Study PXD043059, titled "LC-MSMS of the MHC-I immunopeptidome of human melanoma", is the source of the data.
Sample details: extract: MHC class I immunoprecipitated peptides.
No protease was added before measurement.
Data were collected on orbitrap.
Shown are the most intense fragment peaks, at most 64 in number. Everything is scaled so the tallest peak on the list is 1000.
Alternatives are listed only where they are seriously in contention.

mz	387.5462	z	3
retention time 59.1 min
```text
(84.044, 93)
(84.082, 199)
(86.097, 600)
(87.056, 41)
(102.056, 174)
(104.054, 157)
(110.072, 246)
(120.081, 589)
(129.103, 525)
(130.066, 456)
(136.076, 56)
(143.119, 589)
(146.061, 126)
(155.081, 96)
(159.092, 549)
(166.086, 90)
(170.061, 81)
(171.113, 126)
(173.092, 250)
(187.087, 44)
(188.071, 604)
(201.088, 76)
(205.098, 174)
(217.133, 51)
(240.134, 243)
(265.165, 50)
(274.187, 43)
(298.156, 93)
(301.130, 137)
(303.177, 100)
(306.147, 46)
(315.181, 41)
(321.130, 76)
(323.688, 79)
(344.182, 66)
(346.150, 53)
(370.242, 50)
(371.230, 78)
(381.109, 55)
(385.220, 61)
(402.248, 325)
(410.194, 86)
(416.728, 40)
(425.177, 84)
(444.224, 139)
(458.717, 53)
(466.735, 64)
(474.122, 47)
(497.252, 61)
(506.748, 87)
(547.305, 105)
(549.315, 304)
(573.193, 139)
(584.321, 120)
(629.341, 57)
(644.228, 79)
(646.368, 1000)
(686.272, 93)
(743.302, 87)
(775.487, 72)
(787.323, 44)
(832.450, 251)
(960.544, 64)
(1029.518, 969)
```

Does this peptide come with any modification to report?
No modifications to list.

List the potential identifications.
AEKWPFQRV (high)

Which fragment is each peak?
- 646.368: y5
- 120.081: imm(F)
- 159.092: imm(W)
- 402.248: y3
- 549.315: y4
- 832.450: y6
- 173.092: a2
- 84.082: imm(K-NH3)
- 102.056: imm(E)
- 444.224: b7++
- 84.044: imm(E-H2O)
- 323.688: y5++
- 201.088: b2
- 960.544: y7
- 497.252: b4-H2O
- 385.220: y3-NH3
- 629.341: y5-NH3
- 274.187: y2
- 416.728: y6++